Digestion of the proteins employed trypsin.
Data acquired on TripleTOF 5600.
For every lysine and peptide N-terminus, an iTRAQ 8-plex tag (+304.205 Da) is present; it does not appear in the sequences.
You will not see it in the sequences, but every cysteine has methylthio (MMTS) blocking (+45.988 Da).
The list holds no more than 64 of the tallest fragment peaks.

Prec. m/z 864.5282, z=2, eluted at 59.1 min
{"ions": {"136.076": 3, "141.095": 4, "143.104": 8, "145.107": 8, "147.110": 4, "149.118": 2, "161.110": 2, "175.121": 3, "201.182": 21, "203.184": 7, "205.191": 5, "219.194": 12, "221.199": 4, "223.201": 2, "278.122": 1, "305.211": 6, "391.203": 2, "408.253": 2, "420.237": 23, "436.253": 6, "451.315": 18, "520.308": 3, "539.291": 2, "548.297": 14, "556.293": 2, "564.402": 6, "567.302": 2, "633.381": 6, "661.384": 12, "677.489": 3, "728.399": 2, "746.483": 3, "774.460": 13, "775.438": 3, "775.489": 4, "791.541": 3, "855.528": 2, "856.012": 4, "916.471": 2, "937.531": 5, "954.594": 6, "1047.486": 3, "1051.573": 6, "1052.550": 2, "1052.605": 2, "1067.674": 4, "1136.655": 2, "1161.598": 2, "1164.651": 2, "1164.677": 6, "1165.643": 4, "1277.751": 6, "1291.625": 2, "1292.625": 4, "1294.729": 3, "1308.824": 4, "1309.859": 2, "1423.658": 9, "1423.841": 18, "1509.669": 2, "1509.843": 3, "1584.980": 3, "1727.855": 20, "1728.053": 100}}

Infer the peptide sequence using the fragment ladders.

Charge 2+ and m/z 864.5282 put the neutral mass of the precursor at 1727.042 Da.

y ladder, read from the C-terminal end, beginning with water plus a proton (19.018):
y1 451.315: +432.297 = K(+304.21)
y2 564.402: +113.087 = L/I
y3 677.489: +113.087 = L/I
y4 791.541: +114.052 = N
y5 954.594: +163.053 = Y
y6 1067.674: +113.080 = L/I
y8 1308.824: +241.150 = a gap (could be L/I + Q, in either order)
Final y -> MH+: 419.23 = D with the terminal +304.21

The b series goes from the N-terminus, and its starting value is a proton (1.007):
b1 420.237: +419.230 = D with the terminal +304.21
b2 548.297: +128.060 = Q
b3 661.384: +113.087 = L/I
b4 774.460: +113.076 = L/I
b5 937.531: +163.071 = Y
b6 1051.573: +114.042 = N
b7 1164.651: +113.078 = L/I
b8 1277.751: +113.100 = L/I
End of the b ladder to MH+ - H2O: 432.29 = K(+304.21)

The matched sequence, DQLIYNLLK, has a theoretical mass of 1727.044 Da. Telling L from I takes more than these masses.

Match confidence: 99%
Peak labels: precursor = 1728.05; b1 = 420.24; y1 = 451.32; b2 = 548.30; b4 = 774.46; b3 = 661.38; y5 = 954.59; b8 = 1277.75; y2 = 564.40; b6 = 1051.57; whole tag = 305.21; a3 = 633.38; b5 = 937.53; precursor-NH3²⁺ = 856.01; y6 = 1067.67; y8 = 1308.82; y4 = 791.54; y3 = 677.49; a2 = 520.31; imm. Y = 136.08; precursor-H2O²⁺ = 855.53; b7 = 1164.65; a7 = 1136.66